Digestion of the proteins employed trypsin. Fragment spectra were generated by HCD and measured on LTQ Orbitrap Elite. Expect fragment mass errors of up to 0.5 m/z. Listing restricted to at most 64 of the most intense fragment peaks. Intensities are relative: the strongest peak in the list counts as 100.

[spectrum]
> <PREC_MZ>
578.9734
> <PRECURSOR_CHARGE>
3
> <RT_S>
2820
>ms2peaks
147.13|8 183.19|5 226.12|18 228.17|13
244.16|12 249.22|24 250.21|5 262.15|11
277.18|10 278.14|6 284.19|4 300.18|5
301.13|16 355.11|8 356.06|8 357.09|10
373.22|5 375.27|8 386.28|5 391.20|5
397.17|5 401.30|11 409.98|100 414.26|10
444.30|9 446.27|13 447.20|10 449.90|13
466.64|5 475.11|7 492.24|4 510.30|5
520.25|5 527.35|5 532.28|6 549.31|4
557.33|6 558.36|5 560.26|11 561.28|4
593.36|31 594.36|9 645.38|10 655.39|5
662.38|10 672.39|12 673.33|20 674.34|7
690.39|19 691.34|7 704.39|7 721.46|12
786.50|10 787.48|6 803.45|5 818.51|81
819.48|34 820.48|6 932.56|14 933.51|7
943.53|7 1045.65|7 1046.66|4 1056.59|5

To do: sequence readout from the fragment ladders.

The precursor's neutral mass is 1733.898 Da, given m/z 578.9734 and charge 3+.

y ladder (C-terminus first), start = water + proton (19.018):
y1 147.13: +128.11 = K/Q
y2 262.15: +115.02 = D
y3 375.27: +113.12 = L/I
y4 446.27: +71.00 = A
y5 593.36: +147.09 = F
y6 721.46: +128.10 = K/Q
y7 818.51: +97.05 = P
y8 932.56: +114.05 = N
y9 1045.65: +113.09 = L/I
The whole peptide (MH+) lies 689.26 above the last y ion, matching unidentified residues

Stepping through the b ions from the N-terminus, beginning from a proton (1.007):
b2 277.18: +276.17 = a gap, perhaps E + F, or E + M(+15.99), or L/I + Y
b3 391.20: +114.02 = N
b4 520.25: +129.05 = E
b6 690.39: +170.14 = a gap, perhaps A + V, or G + L/I
b7 803.45: +113.06 = L/I

Putting the steps together: {276.17}NE{170.14}LNP(K/Q)FALD(K/Q). This is not a full sequence. Leu and Ile weigh the same, so both are written L.

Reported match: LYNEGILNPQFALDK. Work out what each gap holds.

The gap of 276.17 is LY, calculated 276.147.
The gap of 170.14 is GI, calculated 170.106.
Peptide mass: 1733.899 Da (calculated).

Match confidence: 99%
Marked peaks:
y1	147.13
y2	262.15
y3	375.27
y4	446.27
y5	593.36
y6	721.46
y7	818.51
y7++	409.98
y8	932.56
y9	1045.65
b2	277.18
b3	391.20
b4	520.25
b6	690.39
b7	803.45
b11++	645.38
y2-H2O	244.16
y6-NH3	704.39
b3-H2O	373.22
b5-NH3	560.26
a2	249.22
a4	492.24
a5	549.31
a6	662.38
b6-NH3 or y12++	673.33
b5-NH3 13C	561.28
y5 13C	594.36
b6 13C	691.34
y7 13C	819.48
y8 13C	933.51
y9 13C	1046.66